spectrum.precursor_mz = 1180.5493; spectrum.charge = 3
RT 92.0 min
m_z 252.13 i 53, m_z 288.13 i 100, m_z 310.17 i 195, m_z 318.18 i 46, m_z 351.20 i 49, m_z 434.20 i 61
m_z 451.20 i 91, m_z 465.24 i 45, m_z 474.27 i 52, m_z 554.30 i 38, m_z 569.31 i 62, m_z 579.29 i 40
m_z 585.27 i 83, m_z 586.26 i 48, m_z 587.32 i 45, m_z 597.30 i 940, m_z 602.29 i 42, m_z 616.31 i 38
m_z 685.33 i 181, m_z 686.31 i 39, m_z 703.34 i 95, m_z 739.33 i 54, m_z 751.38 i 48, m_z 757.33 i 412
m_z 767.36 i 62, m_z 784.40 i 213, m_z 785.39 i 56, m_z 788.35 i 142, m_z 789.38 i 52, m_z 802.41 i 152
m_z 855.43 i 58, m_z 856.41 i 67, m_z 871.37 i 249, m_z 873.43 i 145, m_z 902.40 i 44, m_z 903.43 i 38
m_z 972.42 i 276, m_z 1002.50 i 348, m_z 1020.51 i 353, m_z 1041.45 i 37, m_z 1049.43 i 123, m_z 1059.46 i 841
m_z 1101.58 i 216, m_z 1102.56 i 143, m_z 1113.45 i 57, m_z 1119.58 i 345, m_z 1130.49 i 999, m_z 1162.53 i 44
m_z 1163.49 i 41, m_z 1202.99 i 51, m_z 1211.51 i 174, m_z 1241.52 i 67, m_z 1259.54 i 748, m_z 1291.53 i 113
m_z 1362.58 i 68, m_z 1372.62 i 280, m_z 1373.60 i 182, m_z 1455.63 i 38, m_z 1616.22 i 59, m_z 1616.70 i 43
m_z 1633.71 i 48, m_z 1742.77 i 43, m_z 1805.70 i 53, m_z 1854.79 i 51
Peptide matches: {"VGYNPATVAFVPISGFNGDNM[Oxidation]LEASTNC[Carbamidomethyl]PW[Trp->Kynurenin]YK": "high"}
Modifications: oxidation on M21, carbamidomethylation on C28 and oxidation to kynurenine on W30; Elemental formula: C158H231N39O50S2; Theoretical neutral mass: 3538.6173 Da; Protein: Elongation factor 1-alpha (TEF, Q09069); Position in protein: 180-211; Precursor neutral mass: 3538.626 Da
Interpreted peaks:
1130.49 y9
597.30 y4
1059.46 y8
1259.54 y10
757.33 y5
1020.51 b10
1002.50 b10-H2O
1119.58 b11
1372.62 y11
972.42 y7
871.37 y6
1101.58 b11-H2O
784.40 b8-H2O
310.17 y2
685.33 b7-H2O
802.41 b8
873.43 b9
1102.56 b11-NH3
288.13 int PW[Trp->Kynurenin]
703.34 b7
451.20 int PW[Trp->Kynurenin]Y
585.27 b6-NH3
1241.52 y10-H2O
856.41 b9-NH3
434.20 b4
855.43 b9-H2O
1113.45 y9-NH3
785.39 b8-NH3
1633.71 y13
318.18 int VAF
602.29 b6
579.29 y4-H2O
686.31 b7-NH3
616.31 int PISGFN
1041.45 y8-H2O

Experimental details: The origin of the sample is Sordaria macrospora. Experimental condition: strain: R19027 (wild type); genotype: wild type; genome: PRJNA391581; material: mycelium; time: 7 days; medium: BMM liquid medium; method: trypsin digestion, pH 8. Peptides were generated by digestion with trypsin.